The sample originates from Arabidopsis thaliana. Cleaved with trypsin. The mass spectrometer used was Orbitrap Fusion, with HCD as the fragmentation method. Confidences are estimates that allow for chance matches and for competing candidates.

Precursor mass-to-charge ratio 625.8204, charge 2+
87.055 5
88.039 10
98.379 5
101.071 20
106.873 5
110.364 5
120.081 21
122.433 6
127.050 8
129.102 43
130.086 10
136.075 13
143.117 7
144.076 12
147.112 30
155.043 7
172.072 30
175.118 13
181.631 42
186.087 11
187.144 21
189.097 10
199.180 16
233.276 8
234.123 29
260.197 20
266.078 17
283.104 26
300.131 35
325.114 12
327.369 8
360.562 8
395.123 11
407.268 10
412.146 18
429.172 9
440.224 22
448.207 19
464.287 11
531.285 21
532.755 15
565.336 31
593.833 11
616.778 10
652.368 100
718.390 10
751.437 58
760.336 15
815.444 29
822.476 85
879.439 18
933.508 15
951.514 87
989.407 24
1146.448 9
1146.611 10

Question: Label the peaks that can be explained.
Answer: {"147.112": "y_1 +K", "260.197": "y_2 +I", "407.268": "y_3 +F", "464.287": "y_4 +G", "565.336": "y_5 +T", "652.368": "y_6 +S", "751.437": "y_7 +V", "822.476": "y_8 +A", "951.514": "y_9 +E", "172.072": "b_2 +NG", "300.131": "b_3 +Q", "429.172": "b_4 +E", "129.102": "y_1-H2O", "130.086": "y_1-NH3", "933.508": "y_9-H2O", "531.285": "y_10-H2O 2+", "155.043": "b_2-NH3", "283.104": "b_3-NH3", "412.146": "b_4-NH3", "87.055": "a_1", "144.076": "a_2", "186.087": "int(GQ)", "101.071": "imm(Q)", "120.081": "imm(F)"}

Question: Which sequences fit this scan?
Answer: {"NGQEAVSTGFIK": "high"}

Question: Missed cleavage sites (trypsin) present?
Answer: Zero missed sites.

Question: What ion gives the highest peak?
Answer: m/z 652.368 is identified as y_6, representing the last 6 residues (STGFIK), charge 1+.

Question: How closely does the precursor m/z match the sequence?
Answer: The theoretical m/z is 625.8224, which gives an error of -3.2 ppm.